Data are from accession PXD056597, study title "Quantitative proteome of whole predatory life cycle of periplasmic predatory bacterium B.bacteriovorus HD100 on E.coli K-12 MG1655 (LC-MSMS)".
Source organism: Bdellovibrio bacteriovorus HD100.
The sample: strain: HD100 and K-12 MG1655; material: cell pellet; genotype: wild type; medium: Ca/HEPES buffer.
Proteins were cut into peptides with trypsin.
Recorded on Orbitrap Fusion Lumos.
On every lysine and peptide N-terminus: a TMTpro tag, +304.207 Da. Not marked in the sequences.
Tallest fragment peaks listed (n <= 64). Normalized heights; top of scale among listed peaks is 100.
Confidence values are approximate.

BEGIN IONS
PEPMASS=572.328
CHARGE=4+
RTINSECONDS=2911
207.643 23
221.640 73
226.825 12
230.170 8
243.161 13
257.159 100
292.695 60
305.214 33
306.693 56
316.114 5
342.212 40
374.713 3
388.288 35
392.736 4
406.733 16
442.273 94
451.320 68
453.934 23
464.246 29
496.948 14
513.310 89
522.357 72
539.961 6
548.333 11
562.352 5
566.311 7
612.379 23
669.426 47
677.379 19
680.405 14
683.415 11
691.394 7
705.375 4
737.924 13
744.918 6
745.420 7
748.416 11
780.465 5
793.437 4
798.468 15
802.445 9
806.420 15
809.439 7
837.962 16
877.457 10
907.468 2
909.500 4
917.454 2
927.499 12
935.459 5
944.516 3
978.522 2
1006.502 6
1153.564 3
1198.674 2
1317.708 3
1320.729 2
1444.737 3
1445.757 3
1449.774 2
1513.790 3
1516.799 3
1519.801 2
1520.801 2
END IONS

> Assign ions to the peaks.
451.320 -> y1; 522.357 -> y2; 669.426 -> y3; 798.468 -> y4; 737.924 -> y7++; 802.445 -> y8++; 837.962 -> y9++; 442.273 -> b1; 221.640 -> b1++; 513.310 -> b2; 257.159 -> b2++; 612.379 -> b3; 306.693 -> b3++; 683.415 -> b4; 342.212 -> b4++; 406.733 -> b5++; 464.246 -> b6++; 453.934 -> b7+++; 744.918 -> b8++; 496.948 -> b8+++; 809.439 -> b9++; 539.961 -> b9+++; 780.465 -> y4-H2O; 909.500 -> y5-H2O; 793.437 -> y8-H2O++; 316.114 -> AED internal; 548.333 -> DK internal; 562.352 -> KE internal; 677.379 -> EDK internal; 691.394 -> KEE internal; 748.416 -> AEDK internal; 806.420 -> EDKE internal; 305.214 -> intact tag; 745.420 -> b8++ M+1

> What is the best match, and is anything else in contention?
* HAVAEDKEEFAK - 0.99

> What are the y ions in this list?
y1, y2, y3, y4, y7, y8 and y9.